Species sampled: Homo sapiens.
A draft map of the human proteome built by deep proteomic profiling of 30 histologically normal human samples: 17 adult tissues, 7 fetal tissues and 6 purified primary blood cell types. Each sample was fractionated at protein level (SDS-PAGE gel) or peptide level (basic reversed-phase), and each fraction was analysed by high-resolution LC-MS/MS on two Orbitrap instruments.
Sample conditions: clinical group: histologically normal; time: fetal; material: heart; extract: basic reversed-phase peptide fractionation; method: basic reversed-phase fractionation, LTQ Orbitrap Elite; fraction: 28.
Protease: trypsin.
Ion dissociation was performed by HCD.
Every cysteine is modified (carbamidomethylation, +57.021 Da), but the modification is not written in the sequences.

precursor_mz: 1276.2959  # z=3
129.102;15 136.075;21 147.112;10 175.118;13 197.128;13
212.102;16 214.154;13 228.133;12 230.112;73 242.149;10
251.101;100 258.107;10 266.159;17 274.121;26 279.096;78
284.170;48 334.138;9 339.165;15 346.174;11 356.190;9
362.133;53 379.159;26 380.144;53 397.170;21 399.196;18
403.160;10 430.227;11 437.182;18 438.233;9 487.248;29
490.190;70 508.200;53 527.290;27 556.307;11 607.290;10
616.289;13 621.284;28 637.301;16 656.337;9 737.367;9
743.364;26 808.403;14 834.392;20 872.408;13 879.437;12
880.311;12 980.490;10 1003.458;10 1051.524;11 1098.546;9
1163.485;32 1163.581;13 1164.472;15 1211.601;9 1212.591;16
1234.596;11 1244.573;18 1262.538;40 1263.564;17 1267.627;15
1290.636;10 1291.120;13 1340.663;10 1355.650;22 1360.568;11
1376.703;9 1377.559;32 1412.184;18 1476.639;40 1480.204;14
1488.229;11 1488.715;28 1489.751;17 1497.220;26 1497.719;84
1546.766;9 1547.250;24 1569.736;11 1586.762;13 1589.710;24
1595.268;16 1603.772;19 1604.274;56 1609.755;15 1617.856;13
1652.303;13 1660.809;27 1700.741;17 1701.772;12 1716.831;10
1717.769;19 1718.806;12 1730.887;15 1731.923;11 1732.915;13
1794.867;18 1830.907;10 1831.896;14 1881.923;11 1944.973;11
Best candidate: DYTQINVGNLELSANHNILQIVDVCMESEKDHK, near certain, 99%
Molecular formula: C162H260N46O57S2; Precursor mass error: +9.3 ppm; Share of listed intensity explained: 60%; From protein: Probable ATP-dependent RNA helicase DDX17 (DDX17, Q92841); Position in protein: 373-405; Taxon: Homo sapiens
Peaks accounted for: y1-H2O at 129.10, immonium Y at 136.08, y1 at 147.11, int. TQ-H2O at 212.10, int. QI-CO at 214.15, int. IN at 228.13, int. TQ at 230.11, int. QI at 242.15, a2 at 251.10, y2-H2O at 266.16, b2 at 279.10, y2 at 284.17, int. QIN at 356.19, b3-H2O at 362.13, b3 at 380.14, y3 at 399.20, b4-H2O at 490.19, b4 at 508.20, y4 at 527.29, b5 at 621.28, y5 at 656.34, y6 at 743.36, b7 at 834.39, y7 at 872.41, y8 at 1003.46, y9 at 1163.49, y10 at 1262.54, y22(2+) at 1290.64, y11 at 1377.56, y12 at 1476.64, y26-H2O(2+) at 1488.23, y26-NH3(2+) at 1488.72, y26(2+) at 1497.22, y26(2+)+i at 1497.72, y27(2+) at 1546.77, y13 at 1589.71, y28-NH3(2+) at 1595.27, y28(2+) at 1603.77, y28(2+)+i at 1604.27, y14-NH3 at 1700.74, y14 at 1717.77